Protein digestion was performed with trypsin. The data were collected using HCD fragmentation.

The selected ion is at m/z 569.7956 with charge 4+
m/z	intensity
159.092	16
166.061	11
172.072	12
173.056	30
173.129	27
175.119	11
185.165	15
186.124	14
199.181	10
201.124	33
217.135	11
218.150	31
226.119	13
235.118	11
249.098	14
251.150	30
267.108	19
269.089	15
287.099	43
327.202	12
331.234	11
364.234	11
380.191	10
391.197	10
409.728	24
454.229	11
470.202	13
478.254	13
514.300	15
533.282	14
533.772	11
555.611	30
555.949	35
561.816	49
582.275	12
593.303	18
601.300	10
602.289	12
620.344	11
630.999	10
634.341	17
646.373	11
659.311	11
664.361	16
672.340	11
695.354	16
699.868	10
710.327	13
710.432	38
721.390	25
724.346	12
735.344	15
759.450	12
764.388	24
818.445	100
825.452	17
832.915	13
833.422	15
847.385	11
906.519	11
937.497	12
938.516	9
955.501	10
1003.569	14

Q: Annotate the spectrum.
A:
172.07,GN internal
173.06,b2+
201.12,y2-NH3+
218.15,y2+
235.12,HP internal
249.10,HE-H2O internal
251.15,LH internal
267.11,HE internal
269.09,b3-H2O+
287.10,b3+
327.20,NVL internal
331.23,y3+
364.23,LLH internal
380.19,LHE internal
409.73,y8++
478.25,y9++
533.28,y10-H2O++
533.77,y10-NH3++
555.61,y15+++
555.95,y15+++ iso1
593.30,y16+++
601.30,PTASMI internal
620.34,y6+
631.00,y17+++
634.34,y12++
699.87,y13++
721.39,y7+
764.39,y14++
818.45,y8+
832.92,y15++
833.42,y15++ iso1
937.50,y9-H2O+
955.50,y9+

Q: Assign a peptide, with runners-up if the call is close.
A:
1. DGNVLLHEMAIQHPTASMIAK (0.99)

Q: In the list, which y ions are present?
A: y2, y3, y6, y7, y8, y9, y12, y13, y14, y15, y16 and y17.